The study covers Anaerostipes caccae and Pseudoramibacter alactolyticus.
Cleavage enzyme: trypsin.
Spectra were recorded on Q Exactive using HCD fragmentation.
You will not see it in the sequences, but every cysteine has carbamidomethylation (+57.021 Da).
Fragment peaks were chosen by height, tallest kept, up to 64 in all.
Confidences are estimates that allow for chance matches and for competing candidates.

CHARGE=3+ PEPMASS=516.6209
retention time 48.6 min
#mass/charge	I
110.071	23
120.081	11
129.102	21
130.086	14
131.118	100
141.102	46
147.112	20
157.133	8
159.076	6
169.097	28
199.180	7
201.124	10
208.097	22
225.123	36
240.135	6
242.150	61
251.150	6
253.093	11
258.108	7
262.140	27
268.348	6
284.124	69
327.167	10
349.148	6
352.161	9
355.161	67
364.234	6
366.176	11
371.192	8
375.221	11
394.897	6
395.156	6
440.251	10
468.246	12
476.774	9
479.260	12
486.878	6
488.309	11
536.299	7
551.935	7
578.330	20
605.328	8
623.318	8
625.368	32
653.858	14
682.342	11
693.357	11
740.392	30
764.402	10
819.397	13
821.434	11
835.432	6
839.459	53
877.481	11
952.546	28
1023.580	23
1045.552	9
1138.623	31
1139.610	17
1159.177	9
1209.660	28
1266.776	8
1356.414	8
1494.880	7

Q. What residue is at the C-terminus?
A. Lysine, written K.

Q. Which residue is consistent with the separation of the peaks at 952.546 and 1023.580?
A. The interval measures 71.034 and matches alanine (A), residue mass 71.037.

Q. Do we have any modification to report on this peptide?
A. No, none.

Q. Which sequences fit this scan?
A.
  LQPADAIVDHLLDK 0.99

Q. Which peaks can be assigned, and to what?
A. Imm-H = 110.07, y1-H2O = 129.10, y1-NH3 = 130.09, y1 = 147.11, b2-NH3 = 225.12, b2 = 242.15, int ADA = 258.11, y2 = 262.14, int PAD = 284.12, int VDH = 352.16, int PADA = 355.16, int HLL = 364.23, int DHL = 366.18, int ADAI = 371.19, y3 = 375.22, int PADAI = 468.25, y8²⁺ = 476.77, int DHLL = 479.26, y4 = 488.31, y11²⁺ = 605.33, y5 = 625.37, y12²⁺ = 653.86, y6 = 740.39, y7 = 839.46, y8 = 952.55, y9 = 1023.58, y10 = 1138.62, y11 = 1209.66